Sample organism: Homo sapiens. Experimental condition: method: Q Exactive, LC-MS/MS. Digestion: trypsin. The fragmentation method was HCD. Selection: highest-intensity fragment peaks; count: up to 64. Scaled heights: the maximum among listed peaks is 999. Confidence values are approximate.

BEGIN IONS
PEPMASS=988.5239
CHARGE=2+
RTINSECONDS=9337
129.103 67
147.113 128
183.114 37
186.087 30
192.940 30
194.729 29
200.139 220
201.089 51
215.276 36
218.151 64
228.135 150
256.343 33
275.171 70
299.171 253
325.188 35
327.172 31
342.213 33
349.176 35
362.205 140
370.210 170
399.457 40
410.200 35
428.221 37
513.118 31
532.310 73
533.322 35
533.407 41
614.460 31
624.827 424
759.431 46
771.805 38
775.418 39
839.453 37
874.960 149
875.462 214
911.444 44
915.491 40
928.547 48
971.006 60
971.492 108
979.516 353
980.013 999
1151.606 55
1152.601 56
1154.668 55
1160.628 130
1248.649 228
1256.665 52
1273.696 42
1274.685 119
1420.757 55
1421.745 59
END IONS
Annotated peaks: prec-NH3^2 = 980.013, prec-H2O^2 = 979.516, b3 = 299.171, a2 = 200.139, y17^2 isotope = 875.462, b2 = 228.135, y17^2 = 874.960, y4 = 362.205, y12 = 1160.628, y1 = 147.113, y6 = 532.310, y3 = 275.171, y1-H2O = 129.103, y2 = 218.151, y14 = 1420.757, y13-NH3 = 1256.665, internal-AE = 201.089, y9 = 759.431, y13 = 1273.696, y18-H2O^2 = 915.491, y16^2 = 839.453, b4 = 428.221, b4-H2O = 410.200
Ranked matches:
1. QVAEQFLNMRGGLGLSGAK | 0.99
Molecular formula: C85H142N26O26S
Calculated monoisotopic mass: 1975.0309 Da
Bond coverage: 12 of 18
Protein: Cytochrome b-c1 complex subunit 2, mitochondrial (UQCRC2, P22695)
Protein positions: 232-250
Taxon: Homo sapiens
Order taken from the database: Q1-V2, N8-R10, G11-L13, G14-L15